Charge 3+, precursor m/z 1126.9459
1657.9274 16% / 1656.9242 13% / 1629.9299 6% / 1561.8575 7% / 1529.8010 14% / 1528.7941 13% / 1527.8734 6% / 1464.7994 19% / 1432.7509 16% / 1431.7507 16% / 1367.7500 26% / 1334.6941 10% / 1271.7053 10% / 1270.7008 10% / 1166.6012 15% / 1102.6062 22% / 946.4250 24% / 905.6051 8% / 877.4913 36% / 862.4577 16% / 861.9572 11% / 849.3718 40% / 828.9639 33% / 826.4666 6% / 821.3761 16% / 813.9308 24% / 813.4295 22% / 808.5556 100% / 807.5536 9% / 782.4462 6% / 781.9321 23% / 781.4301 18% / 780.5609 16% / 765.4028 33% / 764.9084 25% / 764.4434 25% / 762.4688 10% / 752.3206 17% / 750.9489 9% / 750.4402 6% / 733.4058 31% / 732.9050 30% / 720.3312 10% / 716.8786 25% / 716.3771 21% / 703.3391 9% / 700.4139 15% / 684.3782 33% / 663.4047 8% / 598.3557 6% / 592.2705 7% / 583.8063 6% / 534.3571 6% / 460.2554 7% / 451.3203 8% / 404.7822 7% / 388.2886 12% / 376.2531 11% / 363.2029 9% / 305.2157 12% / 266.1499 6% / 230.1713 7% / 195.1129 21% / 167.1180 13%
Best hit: [TMTpro]-AK[TMTpro]PPPGGGEQEPPPPPAPQDVEM[Oxidation]K[TMTpro]
Estimated confidence: very high, 99%
Calculated monoisotopic mass: 3377.8111 Da
Intensity explained: 77%
From protein: 26S proteasome non-ATPase regulatory subunit 3 (PSMD3, O43242)
Taxon: Homo sapiens
Identified fragments: 266.1499 PPA internal | 305.2157 whole tag | 363.2029 PPPA internal | 376.2531 b1 | 404.7822 b2++ | 451.3203 y1 | 460.2554 PPPPA internal | 534.3571 y2-CH4SO | 583.8063 y7++ | 598.3557 y2 | 663.4047 y3-CH4SO | 684.3782 y10-CH4SO++ | 700.4139 b9++ | 716.3771 y10++ | 716.8786 y10++ 13C | 732.9050 y11-CH4SO++ | 733.4058 y11-CH4SO++ 13C | 762.4688 y4-CH4SO | 764.4434 b10++ | 764.9084 y11++ | 780.5609 a2 | 781.4301 y12-CH4SO++ | 781.9321 y12-CH4SO++ 13C | 808.5556 b2 | 813.4295 y12++ | 813.9308 y12++ 13C | 826.4666 y4 | 828.9639 b11++ | 861.9572 y13++ | 862.4577 y13++ 13C | 877.4913 b12++ | 905.6051 b3 | 1102.6062 y7-CH4SO | 1166.6012 y7 | 1270.7008 y9-CH4SO | 1271.7053 y9-CH4SO 13C | 1334.6941 y9 | 1367.7500 y10-CH4SO | 1431.7507 y10 | 1432.7509 y10 13C | 1464.7994 y11-CH4SO | 1527.8734 b10 | 1528.7941 y11 | 1529.8010 y11 13C | 1561.8575 y12-CH4SO | 1656.9242 b11 | 1657.9274 b11 13C

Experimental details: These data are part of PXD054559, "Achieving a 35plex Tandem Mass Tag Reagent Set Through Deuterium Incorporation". The biological material was derived from Homo sapiens. Sample details: material: cells. Protein digestion was performed with trypsin. Fragmented by HCD.